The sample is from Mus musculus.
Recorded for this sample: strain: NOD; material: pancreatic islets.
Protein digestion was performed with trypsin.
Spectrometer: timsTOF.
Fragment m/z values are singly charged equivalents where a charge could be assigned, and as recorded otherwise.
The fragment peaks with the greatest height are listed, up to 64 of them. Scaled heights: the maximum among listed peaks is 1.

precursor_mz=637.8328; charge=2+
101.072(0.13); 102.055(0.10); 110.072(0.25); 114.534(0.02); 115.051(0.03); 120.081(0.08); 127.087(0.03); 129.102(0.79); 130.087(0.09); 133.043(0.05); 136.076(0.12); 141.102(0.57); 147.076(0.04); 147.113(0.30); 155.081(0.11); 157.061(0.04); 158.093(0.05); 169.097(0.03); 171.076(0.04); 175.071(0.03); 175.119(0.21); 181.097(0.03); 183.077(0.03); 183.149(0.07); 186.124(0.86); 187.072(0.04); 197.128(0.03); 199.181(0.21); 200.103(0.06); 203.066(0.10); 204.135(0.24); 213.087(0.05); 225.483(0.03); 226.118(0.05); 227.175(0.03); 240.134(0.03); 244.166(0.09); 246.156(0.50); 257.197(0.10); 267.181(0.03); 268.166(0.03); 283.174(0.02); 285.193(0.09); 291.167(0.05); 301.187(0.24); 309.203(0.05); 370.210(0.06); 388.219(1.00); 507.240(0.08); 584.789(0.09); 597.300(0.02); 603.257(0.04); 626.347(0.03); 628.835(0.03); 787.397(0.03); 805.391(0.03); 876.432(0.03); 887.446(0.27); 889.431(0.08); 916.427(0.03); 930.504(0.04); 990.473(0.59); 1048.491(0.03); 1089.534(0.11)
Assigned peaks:
m/z 147.113: y(1)
m/z 204.135: y(2)
m/z 291.167: y(3)
m/z 388.219: y(4)
m/z 889.431: y(9)
m/z 990.473: y(10)
m/z 1089.534: y(11)
m/z 186.124: b(1)
m/z 285.193: b(2)
m/z 887.446: b(8)
m/z 129.102: y(1)-H2O
m/z 130.087: y(1)-NH3
m/z 370.210: y(4)-H2O
m/z 267.181: b(2)-H2O
m/z 268.166: b(2)-NH3
m/z 257.197: a(2)
m/z 187.072: internal GE
m/z 213.087: internal DP
m/z 102.055: imm. E
Peptide call: [Carbamidomethyl]-KVTGEVTDPSGK
P(correct): 65%
Alternatives: K[Carbamidomethyl]VTGEVTDPSGK 25%
Protein's organism: Mus musculus